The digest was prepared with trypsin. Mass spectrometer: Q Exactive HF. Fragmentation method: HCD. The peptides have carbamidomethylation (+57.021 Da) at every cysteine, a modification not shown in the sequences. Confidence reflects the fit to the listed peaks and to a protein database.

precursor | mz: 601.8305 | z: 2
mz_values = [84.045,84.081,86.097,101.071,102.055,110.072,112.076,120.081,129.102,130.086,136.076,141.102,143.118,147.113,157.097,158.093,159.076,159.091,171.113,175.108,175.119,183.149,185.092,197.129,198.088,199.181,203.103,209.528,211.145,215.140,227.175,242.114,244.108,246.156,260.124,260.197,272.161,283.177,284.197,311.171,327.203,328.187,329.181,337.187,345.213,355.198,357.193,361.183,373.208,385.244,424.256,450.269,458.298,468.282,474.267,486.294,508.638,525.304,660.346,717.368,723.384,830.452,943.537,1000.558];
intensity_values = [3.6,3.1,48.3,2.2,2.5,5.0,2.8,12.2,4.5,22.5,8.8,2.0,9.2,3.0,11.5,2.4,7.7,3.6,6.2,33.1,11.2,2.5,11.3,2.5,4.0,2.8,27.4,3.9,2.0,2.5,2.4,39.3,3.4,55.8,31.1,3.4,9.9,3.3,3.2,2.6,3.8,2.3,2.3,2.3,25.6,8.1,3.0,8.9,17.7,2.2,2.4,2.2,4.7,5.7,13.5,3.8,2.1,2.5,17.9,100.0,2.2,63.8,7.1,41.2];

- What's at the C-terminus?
  The residue is arginine (R).

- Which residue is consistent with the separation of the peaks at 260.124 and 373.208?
  gap=113.084; residue=leucine or isoleucine (L/I); residue mass=113.084

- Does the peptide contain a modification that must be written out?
  No reportable modification.

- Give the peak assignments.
  175.12 is y1, 246.16 is y2, 361.18 is y3, 474.27 is y4, 660.35 is y5, 717.37 is y6, 830.45 is y7, 943.54 is y8, 1000.56 is y9, 203.10 is b2, 260.12 is b3, 373.21 is b4, 486.29 is b5, 158.09 is y1-NH3, 185.09 is b2-H2O, 242.11 is b3-H2O, 355.20 is b4-H2O, 468.28 is b5-H2O, 525.30 is b6-H2O, 175.11 is a2, 345.21 is a4, 458.30 is a5, 143.12 is internal GL-CO, 159.08 is internal TG, 171.11 is internal GL, 199.18 is internal LL-CO, 227.18 is internal LL, 244.11 is internal GW, 272.16 is internal TGL, 284.20 is internal GLL, 357.19 is internal LGW, 385.24 is internal TGLL, 86.10 is L/I immonium, 159.09 is W immonium

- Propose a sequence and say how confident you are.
  #1 TTGLLGWIDAR (99%)

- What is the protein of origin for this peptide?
  Cytochrome b (qcrB, Q0K6A6), residues 9 to 19.